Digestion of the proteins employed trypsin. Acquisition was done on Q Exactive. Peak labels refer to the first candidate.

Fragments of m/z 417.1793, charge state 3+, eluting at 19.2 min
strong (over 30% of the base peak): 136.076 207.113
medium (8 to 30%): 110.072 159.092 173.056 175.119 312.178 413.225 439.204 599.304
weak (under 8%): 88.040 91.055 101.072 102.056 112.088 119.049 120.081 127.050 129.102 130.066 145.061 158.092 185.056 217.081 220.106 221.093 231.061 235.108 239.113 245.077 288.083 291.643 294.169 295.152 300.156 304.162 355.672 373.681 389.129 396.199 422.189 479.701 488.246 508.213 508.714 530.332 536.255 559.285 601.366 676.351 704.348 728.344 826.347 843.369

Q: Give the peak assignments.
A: y1 +R = 175.119, y2 +H = 312.178, y3 +T = 413.225, y3++ = 207.113, y4 +W = 599.304, y4++ = 300.156, y5 +E = 728.344, y6 +D = 843.369, y6++ = 422.189, y7++ +D = 479.701, y8++ +G = 508.213, b2 +AY = 235.108, y1-NH3 = 158.092, y2-H2O = 294.169, y2-NH3 = 295.152, y3-NH3 = 396.199, y4-NH3++ = 291.643, y5-H2O++ = 355.672, y6-NH3 = 826.347, int. GD-CO = 145.061, int. GD = 173.056, int. DE-CO = 217.081, int. YG = 221.093, int. DD = 231.061, int. TH = 239.113, int. DE = 245.077, int. GDD = 288.083, Imm-D = 88.040, Imm-E = 102.056, Imm-H = 110.072, Imm-R-NH3 = 112.088, Imm-Y = 136.076, Imm-W = 159.092, y8++ 13C = 508.714

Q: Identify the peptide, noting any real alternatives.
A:
* AYGDDEWTHR (confidence 99%)

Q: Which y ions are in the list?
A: y1, y2, y3, y4, y5, y6, y7 and y8.

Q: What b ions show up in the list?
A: b2.

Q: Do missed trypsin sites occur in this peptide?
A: The peptide contains none.

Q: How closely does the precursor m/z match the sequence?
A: theoretical_mz=417.1793; error=+0.1 ppm.